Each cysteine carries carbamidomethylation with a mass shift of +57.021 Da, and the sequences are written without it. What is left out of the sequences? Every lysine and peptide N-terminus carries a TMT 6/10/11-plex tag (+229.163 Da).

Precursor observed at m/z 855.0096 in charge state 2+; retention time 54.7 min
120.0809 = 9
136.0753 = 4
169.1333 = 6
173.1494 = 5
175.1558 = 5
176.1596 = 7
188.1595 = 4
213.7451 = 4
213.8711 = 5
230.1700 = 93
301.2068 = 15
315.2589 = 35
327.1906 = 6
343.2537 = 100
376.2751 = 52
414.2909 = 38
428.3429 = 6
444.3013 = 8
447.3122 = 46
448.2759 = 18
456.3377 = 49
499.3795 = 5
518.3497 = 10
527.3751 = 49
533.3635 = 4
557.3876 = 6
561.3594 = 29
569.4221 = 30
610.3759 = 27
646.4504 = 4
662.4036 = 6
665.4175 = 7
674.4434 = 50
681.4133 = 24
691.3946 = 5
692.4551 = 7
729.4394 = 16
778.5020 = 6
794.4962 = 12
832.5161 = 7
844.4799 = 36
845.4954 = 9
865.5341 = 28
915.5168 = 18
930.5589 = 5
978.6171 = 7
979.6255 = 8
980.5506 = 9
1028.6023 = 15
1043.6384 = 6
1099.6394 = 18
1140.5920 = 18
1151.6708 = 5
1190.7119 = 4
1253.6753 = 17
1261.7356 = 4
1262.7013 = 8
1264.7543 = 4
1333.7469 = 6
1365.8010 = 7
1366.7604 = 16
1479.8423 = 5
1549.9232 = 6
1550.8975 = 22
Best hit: LLLCDALAYAK - 0.99
Mods: only the fixed ones; Formula: C73[13C]8H135N15[15N]2O20S; Monoisotopic mass: 1707.9999 Da; Mass error: +2.8 ppm; Explained intensity: 60%; Cleavages seen: 9 of 10; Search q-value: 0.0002; Source protein: Probable cytosol aminopeptidase (pepA, A0ABX6NJZ2); Protein positions: 384-394; Protein's organism: Oceanidesulfovibrio marinus; Precursor neutral mass: 1708.005 Da; Residues the ladder does not order: C4-D5
Annotated peaks: Y immonium (136.0753), intact tag (230.1700), a1+ (315.2589), b1+ (343.2537), y1+ (376.2751), a2+ (428.3429), y2+ (447.3122), b2+ (456.3377), b3+ (569.4221), y3+ (610.3759), y4+ (681.4133), y5+ (794.4962), b5+ (844.4799), y6+ (865.5341), b6+ (915.5168), b7+ (1028.6023), b8+ (1099.6394), y8+ (1140.5920), y9+ (1253.6753), b9+ (1262.7013), b10+ (1333.7469), y10+ (1366.7604)

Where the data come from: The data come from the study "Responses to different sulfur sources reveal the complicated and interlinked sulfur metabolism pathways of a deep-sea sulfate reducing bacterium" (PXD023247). The biological material was derived from Oceanidesulfovibrio marinus. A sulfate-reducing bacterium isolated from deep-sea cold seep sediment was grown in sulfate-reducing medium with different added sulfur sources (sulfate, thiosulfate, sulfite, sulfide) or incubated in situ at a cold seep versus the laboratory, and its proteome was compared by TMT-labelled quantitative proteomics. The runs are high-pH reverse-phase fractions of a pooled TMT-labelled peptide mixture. Conditions of this sample: run type: fraction series; strain: CS1; material: cells. For digestion, trypsin was used. Tandem mass spectra were obtained on Q Exactive Plus by means of HCD fragmentation.